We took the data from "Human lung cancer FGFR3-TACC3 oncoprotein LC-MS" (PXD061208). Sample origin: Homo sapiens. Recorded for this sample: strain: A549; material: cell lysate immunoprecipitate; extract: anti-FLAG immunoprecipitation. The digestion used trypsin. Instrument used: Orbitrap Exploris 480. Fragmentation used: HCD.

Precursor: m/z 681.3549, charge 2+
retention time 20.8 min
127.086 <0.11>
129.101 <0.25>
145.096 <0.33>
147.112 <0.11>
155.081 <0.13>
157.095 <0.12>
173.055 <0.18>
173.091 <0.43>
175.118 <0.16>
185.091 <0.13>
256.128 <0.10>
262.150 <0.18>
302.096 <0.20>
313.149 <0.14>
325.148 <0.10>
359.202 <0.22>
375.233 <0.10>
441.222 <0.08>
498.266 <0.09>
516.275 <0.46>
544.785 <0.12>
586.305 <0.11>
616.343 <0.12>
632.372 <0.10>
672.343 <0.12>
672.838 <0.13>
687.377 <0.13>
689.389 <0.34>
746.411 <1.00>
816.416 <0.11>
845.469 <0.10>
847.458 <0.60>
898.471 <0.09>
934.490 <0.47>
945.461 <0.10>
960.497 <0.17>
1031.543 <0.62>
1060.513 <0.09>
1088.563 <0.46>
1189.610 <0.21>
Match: TATGPSTGGGTVISR
Chance of being right: 90%
PTMs: none
Calculated monoisotopic mass: 1360.6947 Da
Precursor mass error: +0.4 ppm
Bond coverage: 11 of 14
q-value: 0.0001
From protein: Zinc finger protein 687 (ZNF687, Q8N1G0)
Neutral mass: 1360.695 Da
Residues whose order the peaks leave open: T1-A2, G10-V12
Assignments: 145.10 (a2); 155.08 (b2-H2O); 173.09 (b2); 175.12 (y1); 185.09 (int PS); 256.13 (b3-H2O); 262.15 (y2); 313.15 (b4-H2O); 375.23 (y3); 516.28 (y11^2); 544.79 (y12^2); 586.31 (y13-H2O^2); 632.37 (y6); 672.34 (prec-H2O^2); 672.84 (prec-NH3^2); 689.39 (y7); 746.41 (y8); 847.46 (y9); 934.49 (y10); 1031.54 (y11); 1088.56 (y12); 1189.61 (y13)
Probable co-eluting peptide: VGGSDEEASGIPSR (2+, m/z 680.81): 157.10 (b2); 359.20 (y3); 687.38 (y7); 816.42 (y8); 945.46 (y9)